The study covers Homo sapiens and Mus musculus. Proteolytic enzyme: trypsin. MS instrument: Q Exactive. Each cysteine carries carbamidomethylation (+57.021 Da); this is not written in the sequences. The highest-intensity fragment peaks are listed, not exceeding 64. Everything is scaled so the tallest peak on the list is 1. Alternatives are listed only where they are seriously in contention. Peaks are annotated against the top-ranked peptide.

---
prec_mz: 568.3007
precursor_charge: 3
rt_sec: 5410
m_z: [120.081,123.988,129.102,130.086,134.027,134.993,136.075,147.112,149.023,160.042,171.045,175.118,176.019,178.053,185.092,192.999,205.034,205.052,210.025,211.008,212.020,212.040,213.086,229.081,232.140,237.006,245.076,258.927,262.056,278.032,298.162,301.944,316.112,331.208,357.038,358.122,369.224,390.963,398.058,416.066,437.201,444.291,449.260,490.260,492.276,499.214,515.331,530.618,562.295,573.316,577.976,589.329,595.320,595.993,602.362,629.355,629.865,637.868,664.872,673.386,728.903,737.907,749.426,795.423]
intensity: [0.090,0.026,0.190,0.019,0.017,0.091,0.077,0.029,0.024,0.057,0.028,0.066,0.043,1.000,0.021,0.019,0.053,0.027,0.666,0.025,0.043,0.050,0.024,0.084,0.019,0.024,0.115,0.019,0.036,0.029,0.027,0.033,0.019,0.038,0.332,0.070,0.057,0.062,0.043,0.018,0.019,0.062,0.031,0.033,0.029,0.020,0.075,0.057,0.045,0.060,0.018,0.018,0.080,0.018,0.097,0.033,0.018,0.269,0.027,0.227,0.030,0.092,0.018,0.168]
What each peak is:
- 175.118: y(1) +R
- 232.140: y(2) +G
- 331.208: y(3) +V
- 444.291: y(4) +L
- 515.331: y(5) +A
- 602.362: y(6) +S
- 749.426: y(7) +F
- 637.868: y(12)^2
- 673.386: y(13)^2 +A
- 449.260: y(13)^3
- 737.907: y(14)^2 +E
- 492.276: y(14)^3
- 795.423: y(15)^2 +D
- 530.618: y(15)^3
- 229.081: b(2) +(+42.01)-AD
- 358.122: b(3) +E
- 629.355: y(12)-NH3^2
- 664.872: y(13)-NH3^2
- 728.903: y(14)-H2O^2
- 562.295: parent-H2O^3
- 316.112: internal-DEA
- 120.081: imm F
Interpretation: (+42.01)-ADEAPRKGSFSALVGR
Match confidence: near certain, 99%
Chemical formula: C73H119N23O24
Share of listed intensity explained: 31%
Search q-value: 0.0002
Source protein: Cullin-4A (CUL4A, Q13619)
Order not shown by the fragments: P5-S9